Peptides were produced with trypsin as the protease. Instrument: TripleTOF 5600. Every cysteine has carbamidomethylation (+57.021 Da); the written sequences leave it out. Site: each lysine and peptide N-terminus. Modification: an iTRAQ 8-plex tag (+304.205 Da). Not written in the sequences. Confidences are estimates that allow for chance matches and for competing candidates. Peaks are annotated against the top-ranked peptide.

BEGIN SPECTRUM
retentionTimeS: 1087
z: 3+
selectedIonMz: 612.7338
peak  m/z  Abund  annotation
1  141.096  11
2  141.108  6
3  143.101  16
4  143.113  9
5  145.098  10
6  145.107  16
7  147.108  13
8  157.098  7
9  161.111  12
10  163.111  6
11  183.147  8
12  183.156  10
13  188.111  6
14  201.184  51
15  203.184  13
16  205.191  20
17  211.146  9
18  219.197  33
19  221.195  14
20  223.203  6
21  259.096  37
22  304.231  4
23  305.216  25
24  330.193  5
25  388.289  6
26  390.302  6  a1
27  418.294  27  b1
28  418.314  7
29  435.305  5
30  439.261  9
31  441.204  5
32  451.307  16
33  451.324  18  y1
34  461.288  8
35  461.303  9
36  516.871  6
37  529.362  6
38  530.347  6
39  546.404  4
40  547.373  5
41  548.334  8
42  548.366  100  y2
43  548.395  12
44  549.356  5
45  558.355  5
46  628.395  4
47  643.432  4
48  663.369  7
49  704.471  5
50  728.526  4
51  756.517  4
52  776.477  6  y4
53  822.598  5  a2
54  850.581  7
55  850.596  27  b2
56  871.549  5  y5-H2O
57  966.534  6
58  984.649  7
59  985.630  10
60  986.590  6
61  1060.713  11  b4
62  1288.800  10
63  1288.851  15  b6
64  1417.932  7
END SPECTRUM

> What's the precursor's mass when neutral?
Using (m/z − 1.00728) × 3, the mass is 1835.180 Da.

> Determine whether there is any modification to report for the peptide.
No reportable modification.

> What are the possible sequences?
1. IKPIIDPK: 98%

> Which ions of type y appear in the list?
y1, y2 and y4.

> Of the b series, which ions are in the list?
b1, b2, b4 and b6.